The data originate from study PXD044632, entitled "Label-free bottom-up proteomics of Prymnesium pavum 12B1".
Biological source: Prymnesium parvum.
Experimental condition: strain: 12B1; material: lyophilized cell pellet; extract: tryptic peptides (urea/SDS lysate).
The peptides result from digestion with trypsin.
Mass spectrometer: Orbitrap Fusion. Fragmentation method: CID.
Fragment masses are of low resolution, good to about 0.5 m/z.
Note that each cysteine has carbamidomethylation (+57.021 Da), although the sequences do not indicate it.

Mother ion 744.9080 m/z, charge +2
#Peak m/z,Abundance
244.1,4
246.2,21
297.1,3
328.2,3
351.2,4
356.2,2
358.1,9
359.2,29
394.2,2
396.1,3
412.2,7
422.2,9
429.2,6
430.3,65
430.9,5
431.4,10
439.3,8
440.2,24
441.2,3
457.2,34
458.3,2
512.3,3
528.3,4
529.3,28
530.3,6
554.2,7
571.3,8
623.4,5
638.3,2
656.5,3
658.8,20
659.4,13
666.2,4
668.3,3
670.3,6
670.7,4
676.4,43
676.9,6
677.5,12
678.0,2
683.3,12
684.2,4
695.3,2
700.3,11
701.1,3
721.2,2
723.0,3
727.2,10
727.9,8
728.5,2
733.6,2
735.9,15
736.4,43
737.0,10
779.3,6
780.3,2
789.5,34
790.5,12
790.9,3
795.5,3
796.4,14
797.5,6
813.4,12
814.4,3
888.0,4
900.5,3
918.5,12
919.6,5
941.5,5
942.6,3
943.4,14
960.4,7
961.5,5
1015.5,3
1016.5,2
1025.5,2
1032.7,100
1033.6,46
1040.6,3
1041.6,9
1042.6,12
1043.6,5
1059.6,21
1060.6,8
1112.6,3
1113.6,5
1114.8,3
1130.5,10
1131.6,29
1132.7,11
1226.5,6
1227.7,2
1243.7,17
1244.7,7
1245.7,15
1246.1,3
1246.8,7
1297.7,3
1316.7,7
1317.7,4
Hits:
- TAANVNELFVAIAR (almost certain, 99%)
Modifications: none
Calculated mass: 1487.8096 Da
Precursor error: -5.5 ppm
Intensity explained: 79%
Protein match: Uncharacterized protein (AB1Y20_016483, A0AB34I8R4)
Position in protein: 155-168
Species: Prymnesium parvum
Order taken from the database: T1-A2, A13-R14
Fragment assignments:
  244.1 b3
  246.2 y2
  358.1 b4
  359.2 y3
  429.2 a5
  430.3 y4
  439.3 b5-H2O
  440.2 b5-NH3
  441.2 b5-NH3 isotope
  457.2 b5
  458.3 b5 isotope
  512.3 y5-NH3
  529.3 y5
  530.3 y5 isotope
  554.2 b6-NH3
  571.3 b6
  658.8 y12 2+
  676.4 y6
  683.3 b7-NH3
  684.2 b7-NH3 isotope
  700.3 b7
  701.1 b7 isotope
  736.4 precursor-H2O 2+
  789.5 y7
  790.5 y7 isotope
  796.4 b8-NH3
  797.5 b8-NH3 isotope
  813.4 b8
  814.4 b8 isotope
  900.5 y8-H2O
  918.5 y8
  919.6 y8 isotope
  943.4 b9-NH3
  960.4 b9
  961.5 b9 isotope
  1015.5 y9-NH3
  1032.7 y9
  1033.6 y9 isotope
  1041.6 b10-H2O
  1042.6 b10-NH3
  1043.6 b10-NH3 isotope
  1059.6 b10
  1060.6 b10 isotope
  1112.6 b11-H2O
  1130.5 b11
  1131.6 y10
  1132.7 y10 isotope
  1243.7 b12
  1244.7 b12 isotope
  1245.7 y11
  1297.7 b13-NH3
  1316.7 y12
  1317.7 y12 isotope